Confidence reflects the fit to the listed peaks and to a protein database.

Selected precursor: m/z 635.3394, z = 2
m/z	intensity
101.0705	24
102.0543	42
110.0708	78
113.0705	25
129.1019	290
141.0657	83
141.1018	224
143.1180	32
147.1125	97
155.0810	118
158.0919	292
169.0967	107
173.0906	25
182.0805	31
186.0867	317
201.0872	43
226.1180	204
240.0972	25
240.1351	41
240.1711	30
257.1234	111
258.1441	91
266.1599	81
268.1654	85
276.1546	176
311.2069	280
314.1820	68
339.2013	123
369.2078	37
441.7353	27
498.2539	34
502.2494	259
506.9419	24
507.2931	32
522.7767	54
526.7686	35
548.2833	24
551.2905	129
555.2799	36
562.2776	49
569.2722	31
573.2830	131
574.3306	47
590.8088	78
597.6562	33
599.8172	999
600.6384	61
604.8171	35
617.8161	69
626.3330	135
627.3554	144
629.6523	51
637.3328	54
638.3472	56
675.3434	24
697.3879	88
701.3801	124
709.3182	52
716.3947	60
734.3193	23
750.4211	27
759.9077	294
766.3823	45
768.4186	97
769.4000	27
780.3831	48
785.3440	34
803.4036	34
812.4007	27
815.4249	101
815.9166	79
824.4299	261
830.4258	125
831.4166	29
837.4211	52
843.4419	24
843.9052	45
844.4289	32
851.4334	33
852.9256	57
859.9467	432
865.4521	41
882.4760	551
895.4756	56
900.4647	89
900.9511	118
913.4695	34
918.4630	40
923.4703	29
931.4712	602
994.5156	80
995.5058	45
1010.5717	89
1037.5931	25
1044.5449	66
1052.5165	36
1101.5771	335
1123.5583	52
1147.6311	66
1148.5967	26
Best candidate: APGITEKAPEEK
Confidence: near certain
Other candidates: nothing close
Mods: none; Chemical formula: C55H92N14O20; Error: +2.4 ppm; Intensity explained: 51%; Bonds covered: 10 of 11; From protein: Perilipin-3 (PLIN3, O60664); Position in protein: 422-433; Protein's organism: Homo sapiens; Neutral mass: 1268.664 Da; Order not fixed by the main ion series: P9-E10
Peak annotations: 599.8172 is y11^2 | 931.4712 is y8 | 1101.5771 is y10 | 129.1019 is y1-H2O | 311.2069 is a4 | 502.2494 is y4 | 141.1018 is a2 | 226.1180 is b3 | 276.1546 is y2 | 626.3330 is precursor-H2O^2 | 573.2830 is y5 | 551.2905 is y10^2 | 830.4258 is y7 | 701.3801 is y6 | 339.2013 is b4 | 155.0810 is internal PG | 169.0967 is b2 | 147.1125 is y1 | 768.4186 is b8 | 258.1441 is y2-H2O | 697.3879 is b7 | 268.1654 is internal PGI | 994.5156 is b10 | 590.8088 is y11-H2O^2 | 1044.5449 is y9 | 522.7767 is y9^2 | 1123.5583 is b11 | 562.2776 is b11^2 | 102.0543 is E immonium | 555.2799 is y5-H2O | 498.2539 is internal PGITE

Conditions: Taxonomy: Homo sapiens. Fragmentation by HCD.